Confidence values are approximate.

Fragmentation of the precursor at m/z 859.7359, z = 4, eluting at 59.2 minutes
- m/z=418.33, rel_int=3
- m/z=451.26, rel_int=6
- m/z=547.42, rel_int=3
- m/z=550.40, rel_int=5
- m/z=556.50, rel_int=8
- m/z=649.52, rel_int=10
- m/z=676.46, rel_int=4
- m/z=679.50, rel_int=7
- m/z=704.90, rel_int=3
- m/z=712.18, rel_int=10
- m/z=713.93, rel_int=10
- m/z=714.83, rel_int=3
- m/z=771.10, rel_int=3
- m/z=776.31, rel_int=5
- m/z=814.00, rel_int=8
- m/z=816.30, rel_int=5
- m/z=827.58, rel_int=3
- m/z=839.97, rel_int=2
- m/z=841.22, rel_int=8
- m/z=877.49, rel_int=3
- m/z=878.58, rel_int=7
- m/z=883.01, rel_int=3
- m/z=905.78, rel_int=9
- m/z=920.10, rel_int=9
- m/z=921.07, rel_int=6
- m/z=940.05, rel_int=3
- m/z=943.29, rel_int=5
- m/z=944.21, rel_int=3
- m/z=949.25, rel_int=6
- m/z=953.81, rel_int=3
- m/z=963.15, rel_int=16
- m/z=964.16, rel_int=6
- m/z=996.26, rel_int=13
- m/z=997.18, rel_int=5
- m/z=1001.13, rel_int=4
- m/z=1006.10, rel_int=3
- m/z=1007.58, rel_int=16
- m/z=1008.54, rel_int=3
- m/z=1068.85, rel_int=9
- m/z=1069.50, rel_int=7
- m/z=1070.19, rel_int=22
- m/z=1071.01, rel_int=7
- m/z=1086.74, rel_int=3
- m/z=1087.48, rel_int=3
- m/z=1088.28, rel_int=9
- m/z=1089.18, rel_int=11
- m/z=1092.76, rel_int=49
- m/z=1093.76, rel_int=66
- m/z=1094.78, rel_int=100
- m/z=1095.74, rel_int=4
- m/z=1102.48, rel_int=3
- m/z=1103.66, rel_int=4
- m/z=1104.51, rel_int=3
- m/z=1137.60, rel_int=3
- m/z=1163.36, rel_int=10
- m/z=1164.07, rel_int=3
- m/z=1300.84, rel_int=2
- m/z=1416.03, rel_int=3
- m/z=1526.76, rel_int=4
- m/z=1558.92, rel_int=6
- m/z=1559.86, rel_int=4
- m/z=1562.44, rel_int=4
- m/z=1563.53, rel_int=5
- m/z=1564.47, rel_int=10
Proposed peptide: [TMTpro]-IEENSLK[TMTpro]EEESIEGEK[TMTpro]EVK[TMTpro] [0.99]
Formula: C125[13C]28H255N27[15N]8O51 | Mass error: +0.2 ppm | Cleavages seen: 15 of 18 | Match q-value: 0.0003 | Source protein: Chromodomain-helicase-DNA-binding protein 4 (CHD4, Q14839) | Protein positions: 1566-1584 | Taxon: Homo sapiens | Precursor neutral mass: 3434.914 Da
Fragment annotation: b1 at 418.33; y1 at 451.26; b2 at 547.42; y2 at 550.40; y4^2 at 556.50; y6^2 at 649.52; b3 at 676.46; y3 at 679.50; b7^2 at 712.18; y7^2 at 713.93; y9^2 at 814.00; b9^2 at 841.22; b5 at 877.49; y10^2 at 878.58; b10^2 at 905.78; b16^3 at 920.10; y11^2 at 943.29; b11^2 at 949.25; b17^3 at 963.15; y12^2 at 1007.58; b13^2 at 1070.19; y4-H2O at 1093.76; y4-NH3 at 1094.78; y4-NH3+i at 1095.74; b15^2 at 1163.36

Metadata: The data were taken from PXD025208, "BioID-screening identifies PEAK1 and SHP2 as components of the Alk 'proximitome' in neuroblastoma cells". Derived from Homo sapiens. Experimental condition: strain: neuroblastoma cell line expressing inducible ALK-BirA*; material: cells; extract: streptavidin pull-down of biotinylated proteins. Digestion of the proteins employed trypsin. Instrument: Orbitrap Fusion Lumos (fragmentation by CID). MS2 resolution: low (0.5 m/z tolerance).